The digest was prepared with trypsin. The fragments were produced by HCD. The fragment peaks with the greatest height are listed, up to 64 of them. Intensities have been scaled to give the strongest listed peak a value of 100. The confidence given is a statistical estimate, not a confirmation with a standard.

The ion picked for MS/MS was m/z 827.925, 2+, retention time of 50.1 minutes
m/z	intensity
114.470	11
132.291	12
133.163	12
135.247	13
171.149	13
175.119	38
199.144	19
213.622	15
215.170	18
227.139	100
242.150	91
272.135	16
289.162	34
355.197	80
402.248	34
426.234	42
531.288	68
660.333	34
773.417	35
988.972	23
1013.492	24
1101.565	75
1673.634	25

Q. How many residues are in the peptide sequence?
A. 14 amino acid residues.

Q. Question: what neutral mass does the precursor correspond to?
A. 1653.835 Da; that is (m/z − 1.00728) times 2.

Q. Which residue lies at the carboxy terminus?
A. Arginine, i.e. R.

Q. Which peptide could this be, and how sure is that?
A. (ac)-ALQAQAQELEELNR
ID confidence: very high

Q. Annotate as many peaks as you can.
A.
m/z 175.119: y1
m/z 199.144: a2
m/z 227.139: b2
m/z 242.150: internal LQ
m/z 272.135: y2-NH3
m/z 289.162: y2
m/z 355.197: b3
m/z 402.248: y3
m/z 426.234: b4
m/z 531.288: y4
m/z 660.333: y5
m/z 773.417: y6
m/z 1013.492: y8-NH3
m/z 1101.565: y9

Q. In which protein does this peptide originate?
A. Ras association domain-containing protein 7 (RASSF7, Q02833), residues 272 to 285.

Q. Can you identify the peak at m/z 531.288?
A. m/z: 531.288 | Ion: y4 | Description: the last 4 residues (ELNR), charge 1+

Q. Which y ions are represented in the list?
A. y1, y2, y3, y4, y5, y6 and y9.

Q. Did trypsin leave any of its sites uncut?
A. No missed sites.